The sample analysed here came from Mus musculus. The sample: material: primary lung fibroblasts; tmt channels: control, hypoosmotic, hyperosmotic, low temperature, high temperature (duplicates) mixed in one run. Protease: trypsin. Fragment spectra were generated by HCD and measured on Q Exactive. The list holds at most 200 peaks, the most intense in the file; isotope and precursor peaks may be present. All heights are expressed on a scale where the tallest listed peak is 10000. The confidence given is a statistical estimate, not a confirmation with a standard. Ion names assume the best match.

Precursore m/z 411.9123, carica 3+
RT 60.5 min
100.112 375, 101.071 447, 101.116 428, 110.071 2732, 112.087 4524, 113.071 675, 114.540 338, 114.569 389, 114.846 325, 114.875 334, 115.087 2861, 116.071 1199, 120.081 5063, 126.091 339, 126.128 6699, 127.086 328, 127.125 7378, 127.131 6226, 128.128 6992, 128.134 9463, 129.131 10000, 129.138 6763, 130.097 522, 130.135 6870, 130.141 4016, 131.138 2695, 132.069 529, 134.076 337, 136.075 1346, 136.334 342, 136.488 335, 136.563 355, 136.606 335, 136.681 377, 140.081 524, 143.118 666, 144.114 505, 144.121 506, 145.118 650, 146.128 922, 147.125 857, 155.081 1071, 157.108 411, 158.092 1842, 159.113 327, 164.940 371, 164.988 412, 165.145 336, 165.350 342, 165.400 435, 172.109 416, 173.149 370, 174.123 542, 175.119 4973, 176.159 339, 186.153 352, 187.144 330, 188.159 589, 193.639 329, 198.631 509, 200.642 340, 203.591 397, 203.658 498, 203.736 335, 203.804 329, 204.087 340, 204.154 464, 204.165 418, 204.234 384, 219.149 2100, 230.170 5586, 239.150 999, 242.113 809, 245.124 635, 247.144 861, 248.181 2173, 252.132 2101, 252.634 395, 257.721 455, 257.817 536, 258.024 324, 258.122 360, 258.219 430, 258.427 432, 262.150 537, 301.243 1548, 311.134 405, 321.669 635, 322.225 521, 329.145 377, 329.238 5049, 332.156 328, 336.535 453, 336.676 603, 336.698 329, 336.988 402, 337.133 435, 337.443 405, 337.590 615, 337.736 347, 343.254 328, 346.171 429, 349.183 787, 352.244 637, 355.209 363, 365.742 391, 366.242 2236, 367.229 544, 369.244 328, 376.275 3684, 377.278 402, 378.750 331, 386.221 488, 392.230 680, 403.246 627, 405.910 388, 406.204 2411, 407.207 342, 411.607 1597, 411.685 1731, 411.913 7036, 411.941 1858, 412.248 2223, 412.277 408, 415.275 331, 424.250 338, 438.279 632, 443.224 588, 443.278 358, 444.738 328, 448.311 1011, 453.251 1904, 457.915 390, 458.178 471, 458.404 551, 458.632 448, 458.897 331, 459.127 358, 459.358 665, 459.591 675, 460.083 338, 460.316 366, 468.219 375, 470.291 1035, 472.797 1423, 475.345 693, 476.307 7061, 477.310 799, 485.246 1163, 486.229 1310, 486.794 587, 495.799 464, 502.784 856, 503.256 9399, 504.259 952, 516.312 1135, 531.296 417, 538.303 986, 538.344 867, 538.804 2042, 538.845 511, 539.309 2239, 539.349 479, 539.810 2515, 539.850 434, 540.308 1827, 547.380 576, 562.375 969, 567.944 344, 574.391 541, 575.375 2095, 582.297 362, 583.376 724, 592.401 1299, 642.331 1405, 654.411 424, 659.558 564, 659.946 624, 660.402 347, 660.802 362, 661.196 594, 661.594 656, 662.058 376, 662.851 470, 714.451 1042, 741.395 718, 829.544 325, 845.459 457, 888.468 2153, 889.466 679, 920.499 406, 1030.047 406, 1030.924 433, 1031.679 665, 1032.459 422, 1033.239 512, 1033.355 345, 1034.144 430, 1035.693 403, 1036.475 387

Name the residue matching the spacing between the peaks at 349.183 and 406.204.
Taking the difference yields 57.021, in agreement with glycine (G), residue mass 57.021.

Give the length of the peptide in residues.
A total of 9 residues.

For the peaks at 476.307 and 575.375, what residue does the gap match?
Gap 99.068: valine (V), residue mass 99.068.

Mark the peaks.
y1 175.119, y2 262.150, y3 349.183, y4 406.204, y5 503.256, y5 2+ 252.132, y8 2+ 453.251, b1 329.238, b2 476.307, b3 575.375, b4 2+ 366.242, b6 2+ 443.278, b7 2+ 486.794, y1-H2O 157.108, y1-NH3 158.092, y2-NH3 245.124, y3-NH3 332.156, y5-H2O 485.246, y5-NH3 486.229, y6-NH3 642.331, y6-NH3 2+ 321.669, y7-NH3 741.395, y8-NH3 888.468, y8-NH3 2+ 444.738, b4-NH3 714.451, a1 301.243, a2 448.311, a3 547.380, p-H2O 3+ 405.910, p 3+ 411.913, internal-PG-CO 127.086, internal-PG 155.081, internal-FV-CO 219.149, internal-PGS 242.113, internal-FV 247.144, internal-PGSS 329.145, internal-FVR 403.246, imm. R-NH3 112.087, imm. F 120.081, tag ion 230.170, tag reporter 126.128, tag reporter 127.125, tag reporter 127.131, tag reporter 128.128, tag reporter 128.134, tag reporter 129.131, tag reporter 129.138, tag reporter 130.135, tag reporter 130.141, tag reporter 131.138, y5 2+ 13C 252.634, y4 13C 407.207, p 3+ 13C 412.248, b2 13C 477.310, y5 13C 504.259, y8-NH3 13C 889.466

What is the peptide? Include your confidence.
[+229.1629]-VFVRPGSSR - secure, 99%

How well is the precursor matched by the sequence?
The calculated m/z equals 411.9137; accordingly, the error equals -3.4 ppm.

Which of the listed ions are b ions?
b1, b2, b3, b4, b6 and b7.